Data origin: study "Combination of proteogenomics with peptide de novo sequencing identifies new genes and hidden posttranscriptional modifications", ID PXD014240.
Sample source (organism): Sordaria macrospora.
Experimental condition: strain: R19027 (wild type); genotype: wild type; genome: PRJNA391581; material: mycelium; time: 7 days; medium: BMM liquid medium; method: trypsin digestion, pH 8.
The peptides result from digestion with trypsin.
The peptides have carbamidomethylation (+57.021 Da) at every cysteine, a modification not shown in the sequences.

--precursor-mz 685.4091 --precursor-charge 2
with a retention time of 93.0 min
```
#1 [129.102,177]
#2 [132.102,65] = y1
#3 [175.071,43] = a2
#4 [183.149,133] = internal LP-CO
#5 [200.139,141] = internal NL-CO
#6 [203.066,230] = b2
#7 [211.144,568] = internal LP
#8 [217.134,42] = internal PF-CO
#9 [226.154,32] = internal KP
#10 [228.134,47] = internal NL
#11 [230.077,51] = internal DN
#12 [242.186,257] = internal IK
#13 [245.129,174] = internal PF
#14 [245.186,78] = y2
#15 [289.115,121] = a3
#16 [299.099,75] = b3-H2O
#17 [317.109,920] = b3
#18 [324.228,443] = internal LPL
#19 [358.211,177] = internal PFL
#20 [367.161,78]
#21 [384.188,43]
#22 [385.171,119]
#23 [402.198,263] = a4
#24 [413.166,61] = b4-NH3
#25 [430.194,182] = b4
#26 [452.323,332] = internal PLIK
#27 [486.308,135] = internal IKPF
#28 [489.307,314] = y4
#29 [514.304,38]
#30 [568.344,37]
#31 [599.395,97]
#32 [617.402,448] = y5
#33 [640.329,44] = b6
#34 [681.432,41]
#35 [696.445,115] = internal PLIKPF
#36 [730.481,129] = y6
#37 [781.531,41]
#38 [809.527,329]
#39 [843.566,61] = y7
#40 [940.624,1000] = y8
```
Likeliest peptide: SDNLPLIKPFLL
Estimated probability: 0.99
Runners-up: none
Chemical formula: C66H108N14O17; Matched intensity: 87%; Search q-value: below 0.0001; Protein: Clathrin heavy chain (SMACR_05963, A0A8S8ZQY1); Organism: Sordaria macrospora; Precursor neutral mass: 1368.804 Da; Specificity: one end was not made by the enzyme; Residues the ladder does not order: S1-D2, P9-F10